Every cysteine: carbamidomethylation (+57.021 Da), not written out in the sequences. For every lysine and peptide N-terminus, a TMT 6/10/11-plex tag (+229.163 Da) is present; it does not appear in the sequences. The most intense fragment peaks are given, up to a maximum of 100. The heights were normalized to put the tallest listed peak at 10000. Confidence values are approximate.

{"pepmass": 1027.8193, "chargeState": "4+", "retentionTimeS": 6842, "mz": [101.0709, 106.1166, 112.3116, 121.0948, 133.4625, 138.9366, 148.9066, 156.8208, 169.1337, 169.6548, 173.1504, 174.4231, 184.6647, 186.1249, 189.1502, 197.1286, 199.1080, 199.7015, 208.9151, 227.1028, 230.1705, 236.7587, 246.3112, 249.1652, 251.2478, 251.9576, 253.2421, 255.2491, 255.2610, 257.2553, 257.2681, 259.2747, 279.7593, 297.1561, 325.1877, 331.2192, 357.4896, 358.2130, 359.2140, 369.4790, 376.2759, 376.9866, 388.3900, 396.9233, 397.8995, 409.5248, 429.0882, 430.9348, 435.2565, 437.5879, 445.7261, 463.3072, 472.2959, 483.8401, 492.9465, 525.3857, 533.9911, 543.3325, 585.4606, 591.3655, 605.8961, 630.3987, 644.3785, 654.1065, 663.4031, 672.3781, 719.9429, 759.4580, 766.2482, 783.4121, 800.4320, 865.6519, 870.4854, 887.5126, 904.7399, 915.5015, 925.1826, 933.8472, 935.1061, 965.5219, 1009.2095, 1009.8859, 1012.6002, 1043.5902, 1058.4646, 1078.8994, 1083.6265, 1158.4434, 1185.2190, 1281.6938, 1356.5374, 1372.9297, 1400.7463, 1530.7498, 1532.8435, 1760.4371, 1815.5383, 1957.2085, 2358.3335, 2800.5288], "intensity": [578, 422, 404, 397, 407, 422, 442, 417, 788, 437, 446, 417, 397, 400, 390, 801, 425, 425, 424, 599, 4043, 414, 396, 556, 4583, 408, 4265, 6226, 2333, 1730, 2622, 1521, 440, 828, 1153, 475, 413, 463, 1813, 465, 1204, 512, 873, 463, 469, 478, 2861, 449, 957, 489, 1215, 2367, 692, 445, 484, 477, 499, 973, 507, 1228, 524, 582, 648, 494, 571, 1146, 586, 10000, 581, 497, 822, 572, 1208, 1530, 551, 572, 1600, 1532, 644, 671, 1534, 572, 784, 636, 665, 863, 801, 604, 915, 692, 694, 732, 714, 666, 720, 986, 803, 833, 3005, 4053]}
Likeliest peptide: ELAEQLGLSTADKDKAPGSAEPEPVQPAQSK
Posterior probability: 0.99
Next best: none in contention
Error: -0.7 ppm
Intensity explained: 36%
Protein match: Eukaryotic translation initiation factor 3 subunit G (EIF3G, A0A3Q2E4Z9)
Organism: Cyprinodon variegatus
Observed mass: 4107.248 Da
Residues whose order the peaks leave open: L6-L8, S9-D14, K15-A16, P17-E21, P22-E23, P24-V25, P27-A28
Explained peaks: 376.2759: y1+, 463.3072: y2+, 591.3655: y3+, 759.4580: y5+, 887.5126: y6+, 359.2140: b1+, 472.2959: b2+, 543.3325: b3+, 672.3781: b4+, 800.4320: b5+, 1083.6265: b8+, 965.5219: b14++, 2358.3335: b16+, 933.8472: b21+++, 1009.2095: b23+++, 870.4854: y6-NH3+, 435.2565: y6-H2O++, 783.4121: b5-NH3+, 331.2192: a1+, 644.3785: a4+, 297.1561: int QPA, 325.1877: int PVQ, 101.0709: immonium Q, 230.1705: cleaved tag

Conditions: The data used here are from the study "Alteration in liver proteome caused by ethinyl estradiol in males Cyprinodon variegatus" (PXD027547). Biological source: Cyprinodon variegatus. Sample conditions: run type: fraction series; material: liver; sex: male; TMT mix: 5 ethinyl estradiol 100 ng/L pools and 5 solvent control (DMSO) pools; time: 7 days exposure. Protein cleavage by trypsin. Instrument used: LTQ Orbitrap Elite.